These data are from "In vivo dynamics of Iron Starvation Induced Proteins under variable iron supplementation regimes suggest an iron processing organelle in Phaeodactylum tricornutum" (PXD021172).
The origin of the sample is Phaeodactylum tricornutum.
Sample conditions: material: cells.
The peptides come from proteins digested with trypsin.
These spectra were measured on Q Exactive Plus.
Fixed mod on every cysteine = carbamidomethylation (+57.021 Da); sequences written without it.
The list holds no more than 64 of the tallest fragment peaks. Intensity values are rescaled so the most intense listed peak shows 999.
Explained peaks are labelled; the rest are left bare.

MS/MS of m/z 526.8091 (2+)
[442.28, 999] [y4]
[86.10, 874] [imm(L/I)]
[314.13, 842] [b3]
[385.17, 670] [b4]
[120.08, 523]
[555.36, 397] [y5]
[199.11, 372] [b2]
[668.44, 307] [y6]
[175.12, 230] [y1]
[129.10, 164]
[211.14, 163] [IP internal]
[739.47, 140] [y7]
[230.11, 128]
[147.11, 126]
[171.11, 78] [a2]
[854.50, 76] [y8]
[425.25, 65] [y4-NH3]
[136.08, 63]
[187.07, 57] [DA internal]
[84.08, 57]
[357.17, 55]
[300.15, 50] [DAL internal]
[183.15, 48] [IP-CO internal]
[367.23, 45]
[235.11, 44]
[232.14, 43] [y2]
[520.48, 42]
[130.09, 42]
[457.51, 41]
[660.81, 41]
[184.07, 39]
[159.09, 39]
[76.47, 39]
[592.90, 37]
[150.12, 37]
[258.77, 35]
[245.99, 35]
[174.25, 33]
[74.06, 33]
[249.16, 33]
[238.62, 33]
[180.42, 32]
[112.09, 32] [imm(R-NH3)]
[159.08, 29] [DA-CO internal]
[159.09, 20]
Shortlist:
1. (+27.99)-AVDALIPIGR (0.90)
Calculated mass: 1051.6026 Da
Precursor mass error: +1.0 ppm
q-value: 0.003